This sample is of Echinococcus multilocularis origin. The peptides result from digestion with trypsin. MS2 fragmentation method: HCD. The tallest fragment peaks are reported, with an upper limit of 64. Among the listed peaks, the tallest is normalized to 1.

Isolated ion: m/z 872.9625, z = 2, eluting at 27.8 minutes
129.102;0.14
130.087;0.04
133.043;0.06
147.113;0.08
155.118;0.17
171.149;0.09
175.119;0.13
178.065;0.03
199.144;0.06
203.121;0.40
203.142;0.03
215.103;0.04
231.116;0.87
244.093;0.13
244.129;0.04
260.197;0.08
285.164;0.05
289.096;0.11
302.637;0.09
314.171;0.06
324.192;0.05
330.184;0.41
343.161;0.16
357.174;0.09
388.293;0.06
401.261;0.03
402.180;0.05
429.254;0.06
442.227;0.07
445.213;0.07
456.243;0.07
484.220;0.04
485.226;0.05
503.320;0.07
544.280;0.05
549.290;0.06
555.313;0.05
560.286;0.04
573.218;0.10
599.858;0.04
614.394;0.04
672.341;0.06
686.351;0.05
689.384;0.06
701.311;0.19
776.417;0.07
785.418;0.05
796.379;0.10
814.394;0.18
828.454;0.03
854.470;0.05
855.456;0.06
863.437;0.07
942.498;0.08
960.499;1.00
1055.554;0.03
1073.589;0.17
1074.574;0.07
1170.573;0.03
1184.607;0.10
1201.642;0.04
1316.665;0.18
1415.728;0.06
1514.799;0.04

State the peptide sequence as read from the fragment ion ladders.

For precursor m/z 872.9625 and charge 2+: neutral mass 1743.910 Da.

From a start of water plus a proton (19.018), the y ions read from the C-terminal end:
y1 147.113: +128.095 = K
y2 260.197: +113.084 = L/I
y3 388.293: +128.096 = K
y4 503.320: +115.027 = D
y ion 689.384: +186.064 = a mass that would fit W, or A + D, or E + G
y ion 776.417: +87.033 = S
y ion 863.437: +87.020 = S
y ion 960.499: +97.062 = P
y ion 1073.589: +113.090 = L/I
y ion 1201.642: +128.053 = Q
y ion 1316.665: +115.023 = D
y ion 1415.728: +99.063 = V
y ion 1514.799: +99.071 = V
Between the last y ion and the whole peptide (MH+): 230.12 = a mass that would fit M + V

Reading from the N-terminal end, the b series starts at a proton (1.007):
b2 231.116: +230.109 = a mass that would fit E + T, or M + V
b3 330.184: +99.068 = V
b4 429.254: +99.070 = V
b5 544.280: +115.026 = D
b6 672.341: +128.061 = Q
b7 785.418: +113.077 = L/I

Together the steps give {230.109}VVDQLPSS{186.064}DKLK, with each open stretch written as its mass. L is written for L/I.

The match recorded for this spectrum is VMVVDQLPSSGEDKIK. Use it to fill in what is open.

Gap 230.109 -> VM (230.109)
Gap 186.064 -> GE (186.064)
Total: 1743.908 Da calculated, 1743.910 Da from the precursor.

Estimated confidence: 99%
Identified fragments: 129.102 [y1-H2O]; 130.087 [y1-NH3]; 147.113 [y1]; 171.149 [internal-VV-CO]; 199.144 [internal-VV]; 203.121 [a2]; 215.103 [internal-VD]; 231.116 [b2]; 244.093 [internal-DQ]; 244.129 [internal-DK]; 260.197 [y2]; 314.171 [internal-VVD]; 330.184 [b3]; 343.161 [internal-VDQ]; 388.293 [y3]; 401.261 [a4]; 429.254 [b4]; 442.227 [internal-VVDQ]; 445.213 [internal-MVVD]; 456.243 [internal-VDQL]; 503.320 [y4]; 544.280 [b5]; 573.218 [internal-PSSGED]; 672.341 [b6]; 689.384 [y6]; 776.417 [y7]; 785.418 [b7]; 863.437 [y8]; 942.498 [y9-H2O]; 960.499 [y9]; 1055.554 [y10-H2O]; 1073.589 [y10]; 1184.607 [y11-NH3]; 1201.642 [y11]; 1316.665 [y12]; 1415.728 [y13]; 1514.799 [y14]